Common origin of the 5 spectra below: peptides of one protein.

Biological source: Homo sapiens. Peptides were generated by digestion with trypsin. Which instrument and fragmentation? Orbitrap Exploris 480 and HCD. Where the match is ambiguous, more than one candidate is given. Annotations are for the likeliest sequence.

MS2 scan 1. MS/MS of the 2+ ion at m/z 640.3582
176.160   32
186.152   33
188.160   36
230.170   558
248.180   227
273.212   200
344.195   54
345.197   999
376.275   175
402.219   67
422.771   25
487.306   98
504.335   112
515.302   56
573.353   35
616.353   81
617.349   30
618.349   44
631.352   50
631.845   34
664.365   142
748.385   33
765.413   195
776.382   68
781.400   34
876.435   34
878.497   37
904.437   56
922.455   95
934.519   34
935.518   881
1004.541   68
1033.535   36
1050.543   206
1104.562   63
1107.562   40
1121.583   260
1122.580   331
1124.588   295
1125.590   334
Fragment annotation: 376.275 y1 +K[+229.1629] | 504.335 y2 +Q | 664.365 y3 +C[+57.0215] | 765.413 y4 +T | 878.497 y5 +I | 935.518 y6 +G | 345.197 b1 +[+229.1629]-N[+0.9840] | 402.219 b2 +G | 515.302 b3 +I | 616.353 b4 +T | 776.382 b5 +C[+57.0215] | 904.437 b6 +Q | 748.385 y4-NH3 | 487.306 a3 | 631.352 parent-H2O++ | 631.845 parent-NH3++ | 230.170 whole tag
Possible identities:
* [+229.1629]-N[+0.9840]GITC[+57.0215]QK[+229.1629] [very high, 99%]

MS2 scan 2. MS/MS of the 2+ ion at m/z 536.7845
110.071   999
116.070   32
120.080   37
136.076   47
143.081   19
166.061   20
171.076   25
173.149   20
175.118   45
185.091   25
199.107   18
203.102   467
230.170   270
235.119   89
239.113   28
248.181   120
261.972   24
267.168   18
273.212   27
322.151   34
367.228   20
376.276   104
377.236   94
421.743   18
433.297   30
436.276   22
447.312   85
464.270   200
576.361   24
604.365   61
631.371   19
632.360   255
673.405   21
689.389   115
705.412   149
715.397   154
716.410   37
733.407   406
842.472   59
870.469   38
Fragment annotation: 203.102 y2 +PS | 377.236 b1 +[+229.1629]-F | 464.270 b2 +S | 632.360 b4 +PA | 733.407 b5 +T | 870.469 b6 +H | 185.091 y2-H2O | 322.151 y3-H2O | 715.397 b5-H2O | 436.276 a2 | 604.365 a4 | 705.412 a5 | 842.472 a6 | 235.119 int. HP | 239.113 int. TH | 110.071 imm(H) | 120.080 imm(F) | 230.170 whole tag
Possible identities:
* [+229.1629]-FSPATHPS [high, 95%]

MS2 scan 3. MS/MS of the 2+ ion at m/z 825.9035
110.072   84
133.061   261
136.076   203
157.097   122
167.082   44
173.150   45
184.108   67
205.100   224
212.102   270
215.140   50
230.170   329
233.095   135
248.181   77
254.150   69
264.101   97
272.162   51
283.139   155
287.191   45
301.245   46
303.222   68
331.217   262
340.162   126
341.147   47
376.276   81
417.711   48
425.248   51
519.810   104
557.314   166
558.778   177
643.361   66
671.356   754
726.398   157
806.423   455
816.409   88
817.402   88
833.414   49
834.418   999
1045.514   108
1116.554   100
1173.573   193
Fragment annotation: 133.061 y1 +N | 264.101 y2 +M | 331.217 b1 +[+229.1629]-T | 557.314 b3 +PE | 671.356 b4 +N | 834.418 b5 +Y | 1045.514 b7 +PN | 1116.554 b8 +A | 1173.573 b9 +G | 816.409 b5-H2O | 303.222 a1 | 643.361 a4 | 806.423 a5 | 184.108 int. PN-CO | 205.100 int. TM-CO | 212.102 int. PN | 215.140 int. LT | 233.095 int. TM | 254.150 int. GLT-H2O | 272.162 int. GLT | 283.139 int. PNA | 340.162 int. PNAG | 341.147 int. PEN | 136.076 imm(Y) | 230.170 whole tag
Possible identities:
* [+229.1629]-TPENYPNAGLTMN [very high, 99%]

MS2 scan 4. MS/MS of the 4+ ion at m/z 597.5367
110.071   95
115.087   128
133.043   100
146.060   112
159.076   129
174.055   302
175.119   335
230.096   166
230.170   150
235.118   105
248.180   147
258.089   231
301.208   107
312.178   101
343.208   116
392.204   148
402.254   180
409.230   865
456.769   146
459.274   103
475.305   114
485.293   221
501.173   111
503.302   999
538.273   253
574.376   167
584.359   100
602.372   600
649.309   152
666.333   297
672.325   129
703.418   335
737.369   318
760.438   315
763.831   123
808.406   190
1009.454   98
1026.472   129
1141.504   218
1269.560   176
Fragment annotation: 175.119 y1 +R | 312.178 y2 +H | 409.230 y3 +P | 538.273 y4 +E | 666.333 y5 +Q | 737.369 y6 +A | 808.406 y7 +A | 1026.472 y8 +W[+31.9898] | 1141.504 y9 +D | 1269.560 y10 +Q | 763.831 y12++ +PC[+57.0215] | 301.208 b1 +[+229.1629]-A | 402.254 b2 +T | 503.302 b3 +T | 602.372 b4 +V | 703.418 b5 +T | 760.438 b6 +G | 392.204 y3-NH3 | 649.309 y5-NH3 | 1009.454 y8-NH3 | 485.293 b3-H2O | 584.359 b4-H2O | 475.305 a3 | 574.376 a4 | 159.076 int. TG | 230.096 int. PC[+57.0215]-CO | 235.118 int. PH | 258.089 int. PC[+57.0215] | 501.173 int. PC[+57.0215]QD | 110.071 imm(H) | 133.043 imm(C(cam)) | 230.170 whole tag
Possible identities:
* [+229.1629]-ATTVTGTPC[+57.0215]QDW[+31.9898]AAQEPHR [high, 90%]

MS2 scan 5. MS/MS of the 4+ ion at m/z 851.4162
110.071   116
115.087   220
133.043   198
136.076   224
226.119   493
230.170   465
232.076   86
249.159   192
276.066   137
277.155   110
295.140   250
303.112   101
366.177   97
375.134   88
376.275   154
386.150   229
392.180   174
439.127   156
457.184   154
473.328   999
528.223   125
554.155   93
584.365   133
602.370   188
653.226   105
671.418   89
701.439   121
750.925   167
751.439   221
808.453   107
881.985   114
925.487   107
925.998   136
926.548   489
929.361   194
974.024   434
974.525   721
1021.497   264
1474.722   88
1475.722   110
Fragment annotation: 376.275 y1 +K[+229.1629] | 473.328 y2 +P | 602.370 y3 +E | 701.439 y4 +V | 926.548 y6 +PQ | 750.925 y9++ +C[+57.0215]GK[+229.1629] | 808.453 y10++ +D | 881.985 y11++ +F | 925.487 y12++ +S | 974.024 y13++ +P | 277.155 b2 +LY | 392.180 b3 +D | 929.361 b7 | 584.365 y3-H2O | 249.159 a2 | 226.119 int. PQ | 232.076 int. C[+57.0215]A | 276.066 int. C[+57.0215]D | 303.112 int. C[+57.0215]AA | 375.134 int. C[+57.0215]DV | 386.150 int. PQC[+57.0215] | 439.127 int. DYC[+57.0215] | 457.184 int. PQC[+57.0215]A | 528.223 int. PQC[+57.0215]AA | 554.155 int. DYC[+57.0215]D | 133.043 imm(C(cam)) | 136.076 imm(Y) | 230.170 whole tag | 974.525 y13++ isotope
Possible identities:
* LYDYC[+57.0215]DVPQC[+57.0215]AAPSFDC[+57.0215]GK[+229.1629]PQVEPK[+229.1629] [high, 90%]

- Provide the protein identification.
  Plasminogen (PLG, P00747).

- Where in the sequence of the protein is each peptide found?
  NGITCQK (120-126), FSPATHPS (137-144), TPENYPNAGLTMN (412-424), ATTVTGTPCQDWAAQEPHR (494-512), LYDYCDVPQCAAPSFDCGKPQVEPK (551-575).

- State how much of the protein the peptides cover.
  Together they cover 72 out of 810 residues (9%).